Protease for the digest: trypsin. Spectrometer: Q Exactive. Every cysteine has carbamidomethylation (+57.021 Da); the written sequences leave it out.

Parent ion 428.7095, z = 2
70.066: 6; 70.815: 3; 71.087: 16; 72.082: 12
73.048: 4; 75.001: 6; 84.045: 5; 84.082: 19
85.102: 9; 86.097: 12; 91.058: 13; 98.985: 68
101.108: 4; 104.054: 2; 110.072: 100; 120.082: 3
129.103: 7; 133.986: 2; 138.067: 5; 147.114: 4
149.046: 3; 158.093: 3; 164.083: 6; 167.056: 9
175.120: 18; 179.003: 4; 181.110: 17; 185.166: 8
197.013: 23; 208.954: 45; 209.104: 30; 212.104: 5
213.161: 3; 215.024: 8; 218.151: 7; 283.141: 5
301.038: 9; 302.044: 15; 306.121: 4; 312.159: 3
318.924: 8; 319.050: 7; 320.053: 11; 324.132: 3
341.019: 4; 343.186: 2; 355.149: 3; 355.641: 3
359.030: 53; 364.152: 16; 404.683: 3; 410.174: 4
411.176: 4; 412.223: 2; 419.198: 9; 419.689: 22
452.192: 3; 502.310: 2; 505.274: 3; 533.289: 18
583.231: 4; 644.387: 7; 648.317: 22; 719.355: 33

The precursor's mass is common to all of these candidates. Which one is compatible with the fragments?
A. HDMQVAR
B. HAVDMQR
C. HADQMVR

Answer: C
In terms of matched b and y ions, the counts are 2 for A, 5 for B and 8 for C.

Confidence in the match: 99%
Assignments: 110.072 immonium H | 719.355 y6 | 209.104 b2 | 648.317 y5 | 175.120 y1 | 533.289 y4 | 181.110 a2 | 72.082 immonium V | 84.045 immonium Q-NH3 | 583.231 b5 | 306.121 b3-H2O | 324.132 b3 | 158.093 y1-NH3 | 452.192 b4 | 104.054 immonium M